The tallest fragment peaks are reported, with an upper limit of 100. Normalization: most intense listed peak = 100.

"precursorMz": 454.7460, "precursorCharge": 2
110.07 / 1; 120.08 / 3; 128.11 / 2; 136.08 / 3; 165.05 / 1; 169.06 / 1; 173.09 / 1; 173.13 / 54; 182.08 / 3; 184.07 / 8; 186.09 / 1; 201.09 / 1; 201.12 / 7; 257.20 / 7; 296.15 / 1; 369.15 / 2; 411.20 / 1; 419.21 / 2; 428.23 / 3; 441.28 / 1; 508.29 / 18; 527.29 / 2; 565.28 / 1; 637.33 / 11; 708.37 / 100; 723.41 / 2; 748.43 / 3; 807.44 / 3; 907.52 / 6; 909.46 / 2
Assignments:
ion	m/z
y1 +Y	182.08
y4 +ARV	508.29
y5 +E	637.33
y6 +A	708.37
y7 +V	807.44
b2 +TV	201.12
a2	173.13
internal AE-CO	173.09
internal AE	201.09
internal AEAR	428.23
imm Y	136.08
Call: TVAEARVY, moderate, 75%; else SLAEGRLY, very low, 25%
More than one sequence is compatible with the scan.
Measured neutral mass: 907.477 Da

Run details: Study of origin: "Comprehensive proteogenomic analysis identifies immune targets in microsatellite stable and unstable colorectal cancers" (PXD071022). Organism: Homo sapiens. Experimental condition: material: primary tumor tissue (colon); clinical group: colorectal adenocarcinoma; extract: HLA class I peptides (W6/32 immunoprecipitation). Proteolytic digestion was not part of the sample preparation. The peptides were measured on Orbitrap Ascend.